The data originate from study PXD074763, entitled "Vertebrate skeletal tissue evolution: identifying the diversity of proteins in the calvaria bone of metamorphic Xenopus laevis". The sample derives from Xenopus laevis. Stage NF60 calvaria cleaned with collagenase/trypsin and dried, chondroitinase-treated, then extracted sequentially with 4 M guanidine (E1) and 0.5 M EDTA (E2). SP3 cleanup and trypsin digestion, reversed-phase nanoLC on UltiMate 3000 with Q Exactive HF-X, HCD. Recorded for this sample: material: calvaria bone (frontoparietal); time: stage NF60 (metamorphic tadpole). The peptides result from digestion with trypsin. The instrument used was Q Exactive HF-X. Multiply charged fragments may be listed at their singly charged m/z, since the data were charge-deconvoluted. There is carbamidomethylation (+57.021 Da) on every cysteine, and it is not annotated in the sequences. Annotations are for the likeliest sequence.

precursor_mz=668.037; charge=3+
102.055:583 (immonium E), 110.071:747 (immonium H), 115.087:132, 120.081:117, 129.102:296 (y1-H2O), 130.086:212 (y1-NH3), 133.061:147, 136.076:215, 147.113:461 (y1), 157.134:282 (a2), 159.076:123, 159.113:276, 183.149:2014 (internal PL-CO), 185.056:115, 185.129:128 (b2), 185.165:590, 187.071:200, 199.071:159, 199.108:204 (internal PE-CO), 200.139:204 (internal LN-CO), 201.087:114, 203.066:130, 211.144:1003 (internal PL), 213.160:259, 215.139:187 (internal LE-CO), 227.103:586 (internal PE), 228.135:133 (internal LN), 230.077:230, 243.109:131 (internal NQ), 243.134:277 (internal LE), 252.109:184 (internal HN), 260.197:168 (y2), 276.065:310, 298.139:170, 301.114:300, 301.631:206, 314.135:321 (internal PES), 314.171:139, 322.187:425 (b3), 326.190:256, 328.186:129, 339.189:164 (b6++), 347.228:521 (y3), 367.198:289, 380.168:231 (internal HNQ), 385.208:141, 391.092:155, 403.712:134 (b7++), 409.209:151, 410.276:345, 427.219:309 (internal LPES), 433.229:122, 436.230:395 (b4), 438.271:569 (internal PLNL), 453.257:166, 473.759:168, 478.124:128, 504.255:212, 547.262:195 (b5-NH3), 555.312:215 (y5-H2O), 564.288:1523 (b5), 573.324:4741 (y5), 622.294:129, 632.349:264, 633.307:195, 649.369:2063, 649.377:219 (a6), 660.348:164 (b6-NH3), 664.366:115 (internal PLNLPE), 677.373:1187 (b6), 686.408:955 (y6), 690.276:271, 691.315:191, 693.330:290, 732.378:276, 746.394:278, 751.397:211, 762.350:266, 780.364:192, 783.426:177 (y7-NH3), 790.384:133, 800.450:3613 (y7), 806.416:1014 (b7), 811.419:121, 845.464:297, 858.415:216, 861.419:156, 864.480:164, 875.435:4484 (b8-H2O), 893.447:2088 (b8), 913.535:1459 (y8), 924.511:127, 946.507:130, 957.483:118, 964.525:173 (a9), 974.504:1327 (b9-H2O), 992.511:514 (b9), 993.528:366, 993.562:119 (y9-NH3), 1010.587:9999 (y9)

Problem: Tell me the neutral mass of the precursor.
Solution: From (m/z − 1.00728) × 3 we get 2001.089 Da.

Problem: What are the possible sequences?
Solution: LAHNQLESVPLNLPESLK (prob. 0.99)

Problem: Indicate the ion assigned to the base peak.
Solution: The signal at m/z 1010.587 corresponds to y9, namely the last 9 residues (PLNLPESLK), charge 1+.

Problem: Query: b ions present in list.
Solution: b2, b3, b4, b5, b6, b7, b8 and b9.

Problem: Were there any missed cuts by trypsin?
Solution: No, none.

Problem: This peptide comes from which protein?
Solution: Mimecan (ogn.S, Q66KZ5), residues 213 to 230.